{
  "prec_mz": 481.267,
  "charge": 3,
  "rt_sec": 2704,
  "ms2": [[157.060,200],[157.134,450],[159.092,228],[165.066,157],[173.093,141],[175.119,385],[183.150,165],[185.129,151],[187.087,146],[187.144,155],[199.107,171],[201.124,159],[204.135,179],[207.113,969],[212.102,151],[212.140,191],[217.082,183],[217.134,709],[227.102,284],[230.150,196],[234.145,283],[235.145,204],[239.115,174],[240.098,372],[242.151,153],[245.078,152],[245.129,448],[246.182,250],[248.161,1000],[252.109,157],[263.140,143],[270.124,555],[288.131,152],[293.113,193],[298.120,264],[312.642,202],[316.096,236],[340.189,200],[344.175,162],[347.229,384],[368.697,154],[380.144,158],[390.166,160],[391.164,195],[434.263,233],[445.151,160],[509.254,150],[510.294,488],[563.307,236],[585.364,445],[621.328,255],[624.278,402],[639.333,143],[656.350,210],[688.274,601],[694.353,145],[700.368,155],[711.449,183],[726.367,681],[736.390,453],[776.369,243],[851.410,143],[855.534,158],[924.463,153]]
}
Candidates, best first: {"LQDETAAKPIEVK": "90%"}
Molecular formula: C63H108N16O22
Monoisotopic mass: 1440.7824 Da
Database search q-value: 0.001
Protein match: E3 SUMO-protein ligase RanBP2 (A0A8R2M252)
Position in protein: 2631-2643
Taxon: Bombyx mori
Observed mass: 1440.779 Da
Interpreted peaks:
585.364,y5
246.182,y2
656.350,y12-NH3^2
855.534,y8
242.151,b2
639.333,b12-H2O^2
Looks chimeric with: AYYESLSK/2 at m/z 480.74, with y2 234.145, y3 347.229, y4 434.263, y5 563.307, y6 726.367

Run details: This sample is of Bombyx mori origin. Conditions of this sample: material: whole animal; time: egg, freshly laid (white); stage: egg. Digestion: trypsin. The instrument was Orbitrap Exploris 480, and the fragmentation method was HCD.